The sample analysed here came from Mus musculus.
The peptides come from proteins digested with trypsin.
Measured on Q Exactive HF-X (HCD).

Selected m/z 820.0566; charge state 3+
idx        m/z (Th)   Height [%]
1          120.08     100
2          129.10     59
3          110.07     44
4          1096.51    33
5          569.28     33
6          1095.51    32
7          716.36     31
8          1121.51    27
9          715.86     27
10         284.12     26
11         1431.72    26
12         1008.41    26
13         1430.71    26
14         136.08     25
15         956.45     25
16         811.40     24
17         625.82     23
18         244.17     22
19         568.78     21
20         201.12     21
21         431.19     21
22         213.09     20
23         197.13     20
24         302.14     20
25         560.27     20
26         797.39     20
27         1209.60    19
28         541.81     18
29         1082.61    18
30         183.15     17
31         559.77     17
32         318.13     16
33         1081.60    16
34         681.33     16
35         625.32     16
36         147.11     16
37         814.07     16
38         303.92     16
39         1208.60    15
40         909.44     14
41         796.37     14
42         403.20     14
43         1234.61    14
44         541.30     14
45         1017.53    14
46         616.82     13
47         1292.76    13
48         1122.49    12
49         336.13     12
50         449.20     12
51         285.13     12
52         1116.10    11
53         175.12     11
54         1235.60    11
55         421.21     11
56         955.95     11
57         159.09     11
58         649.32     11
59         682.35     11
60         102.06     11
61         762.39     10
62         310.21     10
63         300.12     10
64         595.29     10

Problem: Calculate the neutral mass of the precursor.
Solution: 2457.148 Da = 3 × (m/z − 1.00728).

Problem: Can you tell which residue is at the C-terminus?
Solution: Lysine [K].

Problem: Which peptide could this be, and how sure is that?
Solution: ETAFVTSEYPVILSFENHC[+57.0215]SK
Match probability: 0.99

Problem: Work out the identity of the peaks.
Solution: 102.06 a1, 110.07 Imm-H, 120.08 Imm-F, 129.10 y1-H2O, 136.08 Imm-Y, 147.11 y1, 213.09 b2-H2O, 284.12 b3-H2O, 300.12 internal TSE-H2O, 302.14 b3, 310.21 internal PVI, 318.13 internal TSE, 421.21 a4, 431.19 b4-H2O, 449.20 b4, 649.32 b6, 715.86 y12^2, 716.36 y12^2 iso1, 797.39 y13^2, 955.95 y16^2, 956.45 y16^2 iso1, 1008.41 y8, 1121.51 y9, 1234.61 y10, 1430.71 y12, 1431.72 y12 iso1
Probable second peptide in the scan: ESHATLVFHNLLGEIDQQYSR (3+, m/z 819.74): 175.12 y1, 681.33 y5, 909.44 y7, 1095.51 y9, 1208.60 y10